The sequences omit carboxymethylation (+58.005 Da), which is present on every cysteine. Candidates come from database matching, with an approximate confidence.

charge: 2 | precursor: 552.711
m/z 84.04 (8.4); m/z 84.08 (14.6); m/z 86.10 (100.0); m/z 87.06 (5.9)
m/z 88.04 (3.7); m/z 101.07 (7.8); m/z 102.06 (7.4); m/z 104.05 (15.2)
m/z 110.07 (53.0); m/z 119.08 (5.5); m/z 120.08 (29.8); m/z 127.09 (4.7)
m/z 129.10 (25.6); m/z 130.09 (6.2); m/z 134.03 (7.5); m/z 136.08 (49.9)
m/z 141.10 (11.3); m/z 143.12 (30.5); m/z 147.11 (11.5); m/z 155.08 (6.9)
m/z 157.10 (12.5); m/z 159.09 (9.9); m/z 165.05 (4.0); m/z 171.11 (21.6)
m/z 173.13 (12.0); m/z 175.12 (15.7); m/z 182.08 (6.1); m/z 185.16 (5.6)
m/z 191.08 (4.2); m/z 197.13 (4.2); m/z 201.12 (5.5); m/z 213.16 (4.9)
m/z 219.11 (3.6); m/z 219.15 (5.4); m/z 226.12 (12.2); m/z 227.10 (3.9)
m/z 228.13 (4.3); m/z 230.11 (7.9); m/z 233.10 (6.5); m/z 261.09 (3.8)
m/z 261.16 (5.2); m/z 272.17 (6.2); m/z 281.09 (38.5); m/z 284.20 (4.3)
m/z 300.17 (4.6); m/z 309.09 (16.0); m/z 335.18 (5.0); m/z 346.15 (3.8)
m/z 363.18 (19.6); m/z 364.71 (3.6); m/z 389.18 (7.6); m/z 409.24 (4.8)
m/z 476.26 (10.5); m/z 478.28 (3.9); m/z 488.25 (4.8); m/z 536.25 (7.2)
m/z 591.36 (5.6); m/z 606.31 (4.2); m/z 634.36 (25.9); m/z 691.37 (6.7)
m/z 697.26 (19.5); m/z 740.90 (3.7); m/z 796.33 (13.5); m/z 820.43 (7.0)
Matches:
1. CFVCSLCR	98%
Calculated monoisotopic mass: 1103.4086 Da
Cleavages seen: 4 of 7
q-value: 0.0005
Precursor neutral mass: 1103.407 Da
Peak labels: 86.10 is immonium L/I, 281.09 is a2, 120.08 is immonium F, 697.26 is y5, 309.09 is b2, 175.12 is y1, 796.33 is y6, 134.03 is a1, 536.25 is y4

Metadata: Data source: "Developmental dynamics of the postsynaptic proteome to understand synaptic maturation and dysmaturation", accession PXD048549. Species listed for the study: Callithrix jacchus and Mus musculus. Protein digestion was performed with trypsin. These are HCD spectra acquired on Q Exactive HF-X.